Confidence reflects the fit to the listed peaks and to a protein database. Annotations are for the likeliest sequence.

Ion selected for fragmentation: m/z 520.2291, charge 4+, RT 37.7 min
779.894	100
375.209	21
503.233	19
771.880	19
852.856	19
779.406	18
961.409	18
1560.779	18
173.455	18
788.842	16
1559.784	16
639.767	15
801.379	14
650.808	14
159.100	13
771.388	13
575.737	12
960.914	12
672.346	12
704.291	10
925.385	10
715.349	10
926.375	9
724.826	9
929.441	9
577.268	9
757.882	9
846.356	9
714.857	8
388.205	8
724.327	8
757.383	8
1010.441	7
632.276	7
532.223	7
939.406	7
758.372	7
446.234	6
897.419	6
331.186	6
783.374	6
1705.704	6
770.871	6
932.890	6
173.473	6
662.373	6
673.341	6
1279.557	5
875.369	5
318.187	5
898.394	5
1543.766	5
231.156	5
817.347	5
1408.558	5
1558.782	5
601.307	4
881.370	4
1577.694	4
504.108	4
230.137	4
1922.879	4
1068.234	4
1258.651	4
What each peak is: {"159.100": "z1 +R", "230.137": "z2 +A", "331.186": "z3 +T", "388.205": "z4 +G", "503.233": "z5 +D", "632.276": "z6 +E", "926.375": "z8 +FM(+15.99)", "532.223": "z9++ +H", "575.737": "z10++ +S", "639.767": "z11++ +Q", "704.291": "z12++ +E", "852.856": "z15++ +EPA", "881.370": "z16++ +G", "231.156": "c2 +RG", "318.187": "c3 +S", "375.209": "c4 +G", "601.307": "c6 +EP", "672.346": "c7 +A", "801.379": "c8 +E", "929.441": "c9 +Q", "577.268": "c11++ +SH", "650.808": "c12++ +F", "724.327": "c13++ +M(+15.99)", "788.842": "c14++ +E", "846.356": "c15++ +D", "925.385": "c17++ +GT", "960.914": "c18++ +A", "1705.704": "z15+H", "724.826": "c13++ iso1", "961.409": "c18++ iso1"}
Top hit: RGSGEPAEQSHFM(+15.99)EDGTAR
Probability: 0.99
Could also be: none in contention
Calculated monoisotopic mass: 2076.8919 Da
Error: -2.2 ppm
Explained intensity: 47%
Backbone bonds with an ion: 16 of 18
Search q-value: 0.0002
Protein: Caskin-1 (Caskin1, Q6P9K8)
Position in protein: 1081-1099
Species: Mus musculus
Observed mass: 2076.887 Da
Stretches of unproven order: R1-G2, E5-P6

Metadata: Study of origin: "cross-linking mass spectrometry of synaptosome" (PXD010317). organism=Mus musculus. The proteins had been digested by trypsin. Mass spectrometer: LTQ Orbitrap Elite. Fragmentation method: ETD.